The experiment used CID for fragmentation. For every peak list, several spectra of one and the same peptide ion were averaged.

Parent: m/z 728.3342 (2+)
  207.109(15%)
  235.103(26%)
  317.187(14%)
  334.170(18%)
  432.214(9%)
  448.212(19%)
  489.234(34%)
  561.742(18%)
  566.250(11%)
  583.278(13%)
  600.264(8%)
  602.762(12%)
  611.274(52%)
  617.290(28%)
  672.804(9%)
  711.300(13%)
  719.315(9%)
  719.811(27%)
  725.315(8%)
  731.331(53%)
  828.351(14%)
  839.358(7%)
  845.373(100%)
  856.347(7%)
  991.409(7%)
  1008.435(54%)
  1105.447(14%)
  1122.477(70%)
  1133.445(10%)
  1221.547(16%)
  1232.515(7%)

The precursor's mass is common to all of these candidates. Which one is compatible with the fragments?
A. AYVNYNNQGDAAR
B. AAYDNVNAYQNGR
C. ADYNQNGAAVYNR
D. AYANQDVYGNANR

A, peptide AYVNYNNQGDAAR.

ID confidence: very high
Fragment matches:
ion	m/z
a2	207.109
b2	235.103
y3	317.187
b3	334.170
y4	432.214
b4	448.212
y5	489.234
y10^2	561.742
a5	583.278
y6-NH3	600.264
y11-NH3^2	602.762
b5	611.274
y6	617.290
prec-H2O^2	719.315
prec-NH3^2	719.811
b6	725.315
y7	731.331
y8-NH3	828.351
b7	839.358
y8	845.373
y9-NH3	991.409
y9	1008.435
y10-NH3	1105.447
y10	1122.477
y11	1221.547